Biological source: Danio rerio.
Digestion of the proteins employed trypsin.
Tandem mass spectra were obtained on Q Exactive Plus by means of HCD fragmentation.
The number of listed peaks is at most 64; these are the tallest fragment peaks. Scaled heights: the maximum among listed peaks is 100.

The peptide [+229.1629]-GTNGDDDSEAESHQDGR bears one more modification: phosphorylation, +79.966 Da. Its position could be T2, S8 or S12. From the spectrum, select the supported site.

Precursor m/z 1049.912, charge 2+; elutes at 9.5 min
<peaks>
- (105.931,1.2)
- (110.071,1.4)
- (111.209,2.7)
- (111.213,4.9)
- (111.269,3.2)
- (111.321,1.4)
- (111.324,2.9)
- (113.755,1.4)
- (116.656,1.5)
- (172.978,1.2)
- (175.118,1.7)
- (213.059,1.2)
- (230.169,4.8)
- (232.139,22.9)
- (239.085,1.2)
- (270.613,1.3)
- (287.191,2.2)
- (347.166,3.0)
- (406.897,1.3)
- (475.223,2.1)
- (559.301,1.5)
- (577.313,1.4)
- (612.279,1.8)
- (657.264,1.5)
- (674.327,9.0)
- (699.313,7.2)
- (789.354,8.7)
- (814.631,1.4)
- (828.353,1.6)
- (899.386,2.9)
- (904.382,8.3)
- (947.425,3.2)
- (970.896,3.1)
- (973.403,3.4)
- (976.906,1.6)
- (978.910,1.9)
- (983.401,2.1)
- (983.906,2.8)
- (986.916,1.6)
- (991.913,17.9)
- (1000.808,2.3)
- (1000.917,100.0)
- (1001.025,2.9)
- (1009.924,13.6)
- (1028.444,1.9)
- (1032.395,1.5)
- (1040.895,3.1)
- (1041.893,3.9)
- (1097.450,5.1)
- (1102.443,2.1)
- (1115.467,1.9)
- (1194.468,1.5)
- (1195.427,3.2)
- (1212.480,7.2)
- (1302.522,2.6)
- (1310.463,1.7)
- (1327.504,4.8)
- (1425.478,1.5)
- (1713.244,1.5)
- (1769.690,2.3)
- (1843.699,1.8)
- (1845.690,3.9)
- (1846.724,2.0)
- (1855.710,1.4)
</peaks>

The modified site is S8, giving [+229.1629]-GTNGDDDS[+79.9663]EAESHQDGR. The ion evidence from y6 at 699.313, y7 at 828.353 and y8 at 899.386 matches a modified S8 and not a modification on S12. Evidence: b5 at 674.327, b6 at 789.354 and b7 at 904.382. Fits S8. Does not fit T2.

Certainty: secure, 99%
Peak labels: 110.071: H immonium; 175.118: y1; 230.169: tag ion; 232.139: y2; 287.191: b1; 347.166: y3; 475.223: y4; 559.301: b4; 612.279: y5; 674.327: b5; 699.313: y6; 789.354: b6; 828.353: y7; 899.386: y8; 904.382: b7; 973.403: b8-H3PO4; 1000.917: p-H3PO4 2+; 1040.895: p-H2O 2+; 1097.450: y10-H3PO4; 1102.443: b9-H3PO4; 1195.427: y10; 1212.480: y11-H3PO4; 1302.522: b11-H3PO4; 1310.463: y11; 1327.504: y12-H3PO4; 1425.478: y12; 1769.690: b15-H3PO4